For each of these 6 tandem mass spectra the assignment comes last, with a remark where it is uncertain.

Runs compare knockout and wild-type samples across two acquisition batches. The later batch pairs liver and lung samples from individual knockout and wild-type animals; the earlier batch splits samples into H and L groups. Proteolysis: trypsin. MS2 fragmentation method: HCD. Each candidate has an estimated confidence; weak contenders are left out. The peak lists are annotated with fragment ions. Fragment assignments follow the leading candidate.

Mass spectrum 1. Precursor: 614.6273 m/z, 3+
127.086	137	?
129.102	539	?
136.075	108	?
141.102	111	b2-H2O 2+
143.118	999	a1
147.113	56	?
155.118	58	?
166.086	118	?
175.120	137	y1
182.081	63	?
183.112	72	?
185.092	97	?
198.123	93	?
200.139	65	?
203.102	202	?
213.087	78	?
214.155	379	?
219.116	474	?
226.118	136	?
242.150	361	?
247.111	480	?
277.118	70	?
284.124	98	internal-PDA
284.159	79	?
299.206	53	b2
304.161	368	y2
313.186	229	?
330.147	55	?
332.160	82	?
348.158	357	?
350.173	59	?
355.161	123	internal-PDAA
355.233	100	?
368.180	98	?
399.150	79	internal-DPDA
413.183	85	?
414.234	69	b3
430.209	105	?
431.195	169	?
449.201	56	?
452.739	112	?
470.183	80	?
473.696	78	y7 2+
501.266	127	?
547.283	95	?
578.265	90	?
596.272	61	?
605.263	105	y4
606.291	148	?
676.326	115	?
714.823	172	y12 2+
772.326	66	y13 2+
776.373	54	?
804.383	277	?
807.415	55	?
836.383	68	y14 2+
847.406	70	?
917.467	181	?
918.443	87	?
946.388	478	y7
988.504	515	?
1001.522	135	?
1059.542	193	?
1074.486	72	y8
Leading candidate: (+57.02)-IKDPDAAKPEDWDER (likely, 80%); else other (long shot, 20%)

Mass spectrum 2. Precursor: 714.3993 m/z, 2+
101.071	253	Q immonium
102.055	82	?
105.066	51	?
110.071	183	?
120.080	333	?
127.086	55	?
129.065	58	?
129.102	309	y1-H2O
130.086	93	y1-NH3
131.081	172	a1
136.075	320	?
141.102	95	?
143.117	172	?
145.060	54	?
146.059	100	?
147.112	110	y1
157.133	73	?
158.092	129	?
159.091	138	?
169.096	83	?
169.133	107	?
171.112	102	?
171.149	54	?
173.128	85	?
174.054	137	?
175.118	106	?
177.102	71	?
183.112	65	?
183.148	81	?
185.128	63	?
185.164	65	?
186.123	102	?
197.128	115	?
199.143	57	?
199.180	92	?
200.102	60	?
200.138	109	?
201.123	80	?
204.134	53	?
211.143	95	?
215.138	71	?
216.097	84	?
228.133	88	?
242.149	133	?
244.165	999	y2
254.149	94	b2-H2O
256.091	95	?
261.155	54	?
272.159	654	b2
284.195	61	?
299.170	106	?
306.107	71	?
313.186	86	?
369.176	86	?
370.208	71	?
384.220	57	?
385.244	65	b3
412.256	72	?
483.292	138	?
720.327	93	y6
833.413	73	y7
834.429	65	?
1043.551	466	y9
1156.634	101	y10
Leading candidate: (+57.02)-TIIPLISQC(+57.02)TPK (likely, 65%); else other (long shot, 35%)

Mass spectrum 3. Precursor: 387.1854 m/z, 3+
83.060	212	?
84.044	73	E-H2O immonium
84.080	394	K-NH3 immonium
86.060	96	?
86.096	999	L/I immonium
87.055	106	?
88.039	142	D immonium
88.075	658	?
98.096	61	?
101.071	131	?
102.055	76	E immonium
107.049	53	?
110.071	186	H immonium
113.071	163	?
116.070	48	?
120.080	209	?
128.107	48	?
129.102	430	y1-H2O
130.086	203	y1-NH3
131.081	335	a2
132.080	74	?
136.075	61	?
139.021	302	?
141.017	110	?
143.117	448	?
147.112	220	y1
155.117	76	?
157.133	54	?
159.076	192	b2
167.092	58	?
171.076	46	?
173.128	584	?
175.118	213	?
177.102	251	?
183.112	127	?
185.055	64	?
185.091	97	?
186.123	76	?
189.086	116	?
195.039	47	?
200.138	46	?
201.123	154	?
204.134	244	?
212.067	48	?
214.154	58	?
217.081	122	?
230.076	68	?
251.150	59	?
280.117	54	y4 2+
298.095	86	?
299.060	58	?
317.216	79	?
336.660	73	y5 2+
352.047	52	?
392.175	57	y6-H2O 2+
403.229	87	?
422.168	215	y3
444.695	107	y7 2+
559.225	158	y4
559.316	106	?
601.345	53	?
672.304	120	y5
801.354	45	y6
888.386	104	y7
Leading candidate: ASLSELHC(+57.02)DK (near certain, 99%)
Elemental formula: C47H78N14O18S; Mass error: +0.4 ppm; Matched intensity: 41%; Order not shown by the fragments: A1-S2, C8-D9

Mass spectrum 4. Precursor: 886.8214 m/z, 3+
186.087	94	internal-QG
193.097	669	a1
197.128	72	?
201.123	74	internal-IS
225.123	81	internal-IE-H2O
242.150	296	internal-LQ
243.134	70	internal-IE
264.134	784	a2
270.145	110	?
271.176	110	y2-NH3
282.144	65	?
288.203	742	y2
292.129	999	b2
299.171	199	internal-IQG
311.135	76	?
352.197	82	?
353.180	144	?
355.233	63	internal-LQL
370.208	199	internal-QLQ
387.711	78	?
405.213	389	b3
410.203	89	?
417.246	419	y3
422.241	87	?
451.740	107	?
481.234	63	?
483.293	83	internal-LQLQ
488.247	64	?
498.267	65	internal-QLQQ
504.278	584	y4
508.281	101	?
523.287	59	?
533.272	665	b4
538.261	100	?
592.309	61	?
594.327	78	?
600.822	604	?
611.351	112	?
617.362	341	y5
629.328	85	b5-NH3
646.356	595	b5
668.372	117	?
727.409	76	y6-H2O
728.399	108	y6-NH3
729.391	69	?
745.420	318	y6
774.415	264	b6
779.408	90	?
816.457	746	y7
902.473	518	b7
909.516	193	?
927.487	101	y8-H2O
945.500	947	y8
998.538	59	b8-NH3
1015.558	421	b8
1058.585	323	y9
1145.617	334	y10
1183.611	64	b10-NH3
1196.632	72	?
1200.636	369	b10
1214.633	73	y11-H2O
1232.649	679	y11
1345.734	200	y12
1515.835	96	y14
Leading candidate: (+57.02)-YALQLQQIQGLISSIEAQLSELR (likely, 65%); else other (long shot, 35%)

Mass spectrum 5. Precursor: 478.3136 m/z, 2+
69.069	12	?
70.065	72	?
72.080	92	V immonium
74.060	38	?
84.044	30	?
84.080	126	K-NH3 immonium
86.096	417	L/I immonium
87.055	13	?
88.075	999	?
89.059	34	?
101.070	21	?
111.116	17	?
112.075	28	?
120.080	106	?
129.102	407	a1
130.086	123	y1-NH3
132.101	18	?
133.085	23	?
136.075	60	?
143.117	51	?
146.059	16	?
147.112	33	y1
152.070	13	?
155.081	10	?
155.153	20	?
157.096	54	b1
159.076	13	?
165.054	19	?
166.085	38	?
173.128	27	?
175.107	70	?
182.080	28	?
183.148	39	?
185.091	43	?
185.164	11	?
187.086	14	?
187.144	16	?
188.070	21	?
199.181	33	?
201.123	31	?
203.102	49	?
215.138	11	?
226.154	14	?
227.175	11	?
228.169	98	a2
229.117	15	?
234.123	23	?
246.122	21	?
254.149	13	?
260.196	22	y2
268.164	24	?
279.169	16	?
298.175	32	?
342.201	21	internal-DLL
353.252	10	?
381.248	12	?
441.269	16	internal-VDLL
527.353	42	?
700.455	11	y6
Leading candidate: (+57.02)-VVDLLVIK (long shot, 35%); else other (likely, 65%)

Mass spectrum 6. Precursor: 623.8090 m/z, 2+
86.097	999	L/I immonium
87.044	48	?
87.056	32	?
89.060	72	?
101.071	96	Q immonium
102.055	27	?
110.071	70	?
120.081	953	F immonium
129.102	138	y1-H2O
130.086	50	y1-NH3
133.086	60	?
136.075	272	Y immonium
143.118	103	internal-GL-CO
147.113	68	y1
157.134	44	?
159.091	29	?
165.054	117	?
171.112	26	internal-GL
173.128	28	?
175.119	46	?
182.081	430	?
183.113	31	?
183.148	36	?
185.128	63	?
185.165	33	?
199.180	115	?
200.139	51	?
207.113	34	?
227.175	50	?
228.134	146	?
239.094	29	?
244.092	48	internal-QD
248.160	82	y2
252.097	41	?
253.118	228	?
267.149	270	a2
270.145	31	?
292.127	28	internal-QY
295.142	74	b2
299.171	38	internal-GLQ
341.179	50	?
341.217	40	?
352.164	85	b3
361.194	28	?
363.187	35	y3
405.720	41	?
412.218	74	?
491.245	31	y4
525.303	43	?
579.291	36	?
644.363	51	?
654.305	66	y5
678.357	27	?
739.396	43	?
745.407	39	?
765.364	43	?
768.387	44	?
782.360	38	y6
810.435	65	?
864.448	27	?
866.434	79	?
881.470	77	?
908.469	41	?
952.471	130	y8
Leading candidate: FFGLQYQDTK (near certain, 98%)
Elemental formula: C59H83N13O17; Mass error: +0.4 ppm; Matched intensity: 57%; Order not shown by the fragments: none